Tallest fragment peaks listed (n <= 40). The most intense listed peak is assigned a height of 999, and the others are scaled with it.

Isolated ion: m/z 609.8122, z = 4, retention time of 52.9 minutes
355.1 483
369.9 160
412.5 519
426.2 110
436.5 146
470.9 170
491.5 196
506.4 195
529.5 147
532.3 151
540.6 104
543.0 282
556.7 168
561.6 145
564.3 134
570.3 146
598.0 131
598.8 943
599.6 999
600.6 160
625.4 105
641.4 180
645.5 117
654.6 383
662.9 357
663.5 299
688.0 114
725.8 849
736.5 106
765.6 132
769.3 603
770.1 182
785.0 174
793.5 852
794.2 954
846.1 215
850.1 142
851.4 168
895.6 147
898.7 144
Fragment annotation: y5 625.4, y8^2 +SDI 470.9, y9^2 +A 506.4, y11^2 +GQ 598.8, y12^2 +Q 662.9, y13^2 +F 736.5, y13^3 491.5, y15^2 +GG 793.5, y15^3 529.5, y17^2 +PL 898.7, y19^3 +HQ 688.0, y20^3 +I 725.8, y21^3 +M 769.3, b5 641.4, b7 +PL 851.4, b7^2 426.2, b10^2 +GGF 556.7, b6^2 or y6^2 369.9, y16^2 or b16^2 850.1
ID: MMIHQPLGGFQGQASDIEIHAR (confidence 99%)
Molecular formula: C105H166N32O31S2 | Calculated mass: 2435.1838 Da | Precursor mass error: +14.7 ppm | Bond coverage: 11 of 21 | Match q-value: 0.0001

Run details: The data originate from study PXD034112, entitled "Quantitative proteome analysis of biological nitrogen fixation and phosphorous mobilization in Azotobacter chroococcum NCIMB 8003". Conditions of this sample: organism: Azotobacter chroococcum; strain: NCIMB 8003; material: cells. Cleaved with trypsin. Peptides were fragmented with CID and the spectra were recorded on Orbitrap Fusion. Fragment tolerance: 0.5 m/z.